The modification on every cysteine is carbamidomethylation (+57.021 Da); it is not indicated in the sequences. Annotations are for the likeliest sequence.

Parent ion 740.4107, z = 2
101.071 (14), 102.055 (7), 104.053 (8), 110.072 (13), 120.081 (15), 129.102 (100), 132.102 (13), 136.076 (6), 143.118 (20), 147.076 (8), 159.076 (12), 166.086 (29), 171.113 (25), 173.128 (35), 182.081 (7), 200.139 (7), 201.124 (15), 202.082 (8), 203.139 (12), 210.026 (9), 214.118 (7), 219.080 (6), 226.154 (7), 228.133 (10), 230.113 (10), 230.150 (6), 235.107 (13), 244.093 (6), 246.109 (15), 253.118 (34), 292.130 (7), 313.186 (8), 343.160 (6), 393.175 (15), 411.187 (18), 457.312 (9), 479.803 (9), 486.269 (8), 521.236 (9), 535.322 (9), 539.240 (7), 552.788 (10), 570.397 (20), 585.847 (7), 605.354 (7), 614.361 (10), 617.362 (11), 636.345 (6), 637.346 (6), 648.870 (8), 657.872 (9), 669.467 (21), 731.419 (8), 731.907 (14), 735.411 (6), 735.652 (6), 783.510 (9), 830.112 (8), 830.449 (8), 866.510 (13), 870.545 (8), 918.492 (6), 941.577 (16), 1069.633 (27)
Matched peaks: y1 166.086, y2 253.118, y4 411.187, b2 201.124, b4 457.312, b5 570.397, b6 669.467, b7 783.510, b8 870.545, b9 941.577, b10 1069.633, b10++ 535.322, b11++ 585.847, b12++ 614.361, b13++ 657.872, y2-H2O 235.107, y3-H2O 292.130, y4-H2O 393.175, y5-H2O 521.236, b12-H2O++ 605.354, b13-H2O++ 648.870, a2 173.128, SA internal 159.076, NS internal 202.082, VN internal 214.118, QT internal 230.113, TGS internal 246.109, imm(Q) 101.071, imm(F) 120.081
Candidate: SLKKIVNSAQTGSF
Confidence in the match: 0.99
Modified residues: none | Formula: C65H110N18O21 | Mass error: -1.7 ppm | Intensity explained: 50% | Backbone bonds with an ion: 11 of 13 | Measured neutral mass: 1478.807 Da | Specificity: one end was not made by the enzyme | Order not fixed by the main ion series: S1-L2

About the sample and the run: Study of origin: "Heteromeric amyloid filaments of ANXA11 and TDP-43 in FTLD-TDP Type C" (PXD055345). Biological source: Homo sapiens. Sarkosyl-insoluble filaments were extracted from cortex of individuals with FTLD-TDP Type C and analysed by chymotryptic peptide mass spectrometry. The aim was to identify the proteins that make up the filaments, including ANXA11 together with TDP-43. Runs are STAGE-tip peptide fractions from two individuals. Sample conditions: material: prefrontal cortex, sarkosyl-insoluble filament extract; clinical group: FTLD-TDP type C; extract: sarkosyl-insoluble, chymotrypsin digest; fraction: 1. The proteins had been digested by chymotrypsin. Acquisition: HCD on Q Exactive Plus.